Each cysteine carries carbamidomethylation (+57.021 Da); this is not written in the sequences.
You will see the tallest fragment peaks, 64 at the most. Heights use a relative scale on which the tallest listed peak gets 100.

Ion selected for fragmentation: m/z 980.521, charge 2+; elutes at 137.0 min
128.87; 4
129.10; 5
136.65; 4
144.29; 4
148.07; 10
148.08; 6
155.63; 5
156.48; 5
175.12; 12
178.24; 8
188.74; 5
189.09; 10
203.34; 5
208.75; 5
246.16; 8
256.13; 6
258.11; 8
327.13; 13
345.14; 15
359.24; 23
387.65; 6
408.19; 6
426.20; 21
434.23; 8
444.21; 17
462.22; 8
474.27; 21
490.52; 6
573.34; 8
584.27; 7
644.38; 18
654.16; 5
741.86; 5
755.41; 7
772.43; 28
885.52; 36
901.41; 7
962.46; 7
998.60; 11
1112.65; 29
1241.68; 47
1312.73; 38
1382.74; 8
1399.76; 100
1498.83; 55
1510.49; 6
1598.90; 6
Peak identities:
ion	m/z
y1 +R	175.12
y2 +A	246.16
y3 +I	359.24
y4 +D	474.27
y5 +V	573.34
y6 +A	644.38
y7 +Q	772.43
y8 +I	885.52
y9 +I	998.60
y10 +N	1112.65
y11 +E	1241.68
y12 +A	1312.73
y13 +S	1399.76
y14 +V	1498.83
b2 +TS	189.09
b5 +SSV	462.22
y7-NH3	755.41
y13-NH3	1382.74
b3-H2O	258.11
b4-H2O	345.14
b5-H2O	444.21
Top candidate: TSSSVVSAENIIQAVDIAR (99%)
Formula: C82H142N24O31 | Calculated mass: 1959.0273 Da | Bonds covered: 15 of 18 | Protein: Small-subunit processome Utp12 domain-containing protein (CELE_F13H8.2, Q19433) | Stretches of unproven order: T1-S2, S3-V5

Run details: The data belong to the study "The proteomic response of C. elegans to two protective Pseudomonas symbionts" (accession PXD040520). The sample analysed here came from Caenorhabditis elegans. Recorded for this sample: material: whole body; genotype: wild type; treatment: Escherichia coli OP50 (control); time: 12 h post L4 (young adult); medium: peptone-free medium plates. Protein cleavage by trypsin. Instrument = Orbitrap Fusion Lumos; fragmentation = HCD.